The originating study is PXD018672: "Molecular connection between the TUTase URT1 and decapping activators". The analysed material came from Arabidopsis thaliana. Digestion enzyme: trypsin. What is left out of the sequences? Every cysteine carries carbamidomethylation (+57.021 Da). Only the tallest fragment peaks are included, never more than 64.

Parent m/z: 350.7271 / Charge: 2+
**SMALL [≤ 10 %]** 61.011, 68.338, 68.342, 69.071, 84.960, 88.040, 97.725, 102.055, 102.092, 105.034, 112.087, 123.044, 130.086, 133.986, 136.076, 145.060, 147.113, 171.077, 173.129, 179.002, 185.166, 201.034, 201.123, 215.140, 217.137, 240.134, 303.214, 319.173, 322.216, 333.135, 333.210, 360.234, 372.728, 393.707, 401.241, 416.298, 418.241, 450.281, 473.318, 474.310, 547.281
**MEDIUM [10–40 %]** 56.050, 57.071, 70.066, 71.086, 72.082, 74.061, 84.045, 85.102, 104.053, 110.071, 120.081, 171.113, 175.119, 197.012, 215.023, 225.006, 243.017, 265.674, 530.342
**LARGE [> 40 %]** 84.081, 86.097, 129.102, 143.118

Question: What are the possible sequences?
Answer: {"GLGGLKR": 0.98}

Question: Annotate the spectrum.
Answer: 175.12 (y1) | 303.21 (y2) | 416.30 (y3) | 473.32 (y4) | 530.34 (y5) | 265.67 (y5^2+) | 322.22 (y6^2+) | 171.11 (b2) | 143.12 (a2) | 84.08 (Imm-K-17) | 86.10 (Imm-L/I) | 112.09 (Imm-R-17)

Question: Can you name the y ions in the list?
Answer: y1, y2, y3, y4, y5 and y6.

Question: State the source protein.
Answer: (thale cress) hypothetical protein (At3g17020, A0A384KJY5), residues 132 to 138.